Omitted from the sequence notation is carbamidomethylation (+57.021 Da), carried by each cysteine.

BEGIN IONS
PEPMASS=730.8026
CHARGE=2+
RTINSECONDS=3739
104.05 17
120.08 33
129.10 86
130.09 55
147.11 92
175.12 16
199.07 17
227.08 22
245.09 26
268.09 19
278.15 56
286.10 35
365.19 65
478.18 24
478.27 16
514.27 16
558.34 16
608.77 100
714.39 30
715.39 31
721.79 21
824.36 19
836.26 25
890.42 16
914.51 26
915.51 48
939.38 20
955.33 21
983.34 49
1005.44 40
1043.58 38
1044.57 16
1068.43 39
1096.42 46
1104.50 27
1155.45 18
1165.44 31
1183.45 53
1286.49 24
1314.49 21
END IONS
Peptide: EDCRDCFLSMK (99%)
Mods: only the fixed ones
Intensity explained: 63%
Backbone bonds with an ion: 6 of 10
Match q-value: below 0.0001
Protein match: Porphobilinogen deaminase (hemC, A0AAI8MMN7)
Residues: 104-114
Species: Helicobacter cinaedi
Precursor neutral mass: 1459.591 Da
Residues whose order the peaks leave open: E1-D2, C3-C6
Peak assignments: 104.05 immonium M | 120.08 immonium F | 129.10 y1-H2O | 130.09 y1-NH3 | 147.11 y1 | 278.15 y2 | 365.19 y3 | 478.27 y4 | 608.77 y9 2+ | 721.79 p-H2O 2+ | 836.26 b6 | 955.33 a7 | 983.34 b7 | 1068.43 a8 | 1096.42 b8 | 1155.45 a9 | 1165.44 b9-H2O | 1183.45 b9 | 1286.49 a10 | 1314.49 b10

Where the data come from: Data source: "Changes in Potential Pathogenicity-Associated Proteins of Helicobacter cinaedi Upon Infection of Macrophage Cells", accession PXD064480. The sample was obtained from Helicobacter cinaedi CCUG 18818 = ATCC BAA-847. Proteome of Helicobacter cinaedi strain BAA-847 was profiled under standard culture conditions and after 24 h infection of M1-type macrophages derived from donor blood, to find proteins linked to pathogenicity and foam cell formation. Experimental condition: strain: ATCC BAA-847. Digestion protease: trypsin. The data come from Q Exactive HF.